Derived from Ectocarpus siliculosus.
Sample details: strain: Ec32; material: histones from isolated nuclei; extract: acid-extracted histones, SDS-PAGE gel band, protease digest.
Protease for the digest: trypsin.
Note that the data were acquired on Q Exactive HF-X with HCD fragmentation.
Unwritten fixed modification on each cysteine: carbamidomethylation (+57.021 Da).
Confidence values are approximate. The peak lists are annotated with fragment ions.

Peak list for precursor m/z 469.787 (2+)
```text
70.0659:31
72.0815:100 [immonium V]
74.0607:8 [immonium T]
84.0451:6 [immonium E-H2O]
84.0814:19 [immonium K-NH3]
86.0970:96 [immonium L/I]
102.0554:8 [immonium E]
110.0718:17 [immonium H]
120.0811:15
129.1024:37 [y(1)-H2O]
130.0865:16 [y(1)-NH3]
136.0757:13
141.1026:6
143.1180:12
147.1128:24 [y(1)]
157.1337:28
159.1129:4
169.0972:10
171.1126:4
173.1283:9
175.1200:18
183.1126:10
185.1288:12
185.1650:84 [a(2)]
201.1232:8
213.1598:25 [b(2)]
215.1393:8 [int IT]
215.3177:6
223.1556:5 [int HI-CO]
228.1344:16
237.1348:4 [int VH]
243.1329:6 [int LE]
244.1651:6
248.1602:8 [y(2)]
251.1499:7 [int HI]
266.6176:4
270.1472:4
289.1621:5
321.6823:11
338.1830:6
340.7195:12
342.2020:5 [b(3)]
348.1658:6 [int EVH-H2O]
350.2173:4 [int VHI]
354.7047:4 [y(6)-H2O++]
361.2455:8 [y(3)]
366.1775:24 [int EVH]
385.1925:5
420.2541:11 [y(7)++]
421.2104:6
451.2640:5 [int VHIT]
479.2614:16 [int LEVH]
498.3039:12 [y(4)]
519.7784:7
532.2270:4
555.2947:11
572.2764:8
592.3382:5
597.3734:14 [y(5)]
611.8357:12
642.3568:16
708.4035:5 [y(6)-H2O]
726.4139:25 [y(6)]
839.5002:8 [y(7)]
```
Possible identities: {"VLEVHITK": "99%"}
Formula: C43H75N11O12
Intensity explained: 66%
Bond coverage: 7 of 7
From protein: Heat shock protein 40 (Hsp, D7FQK4)
Residues: 236-243
Taxon: Ectocarpus siliculosus
Measured neutral mass: 937.559 Da
Residues whose order the peaks leave open: none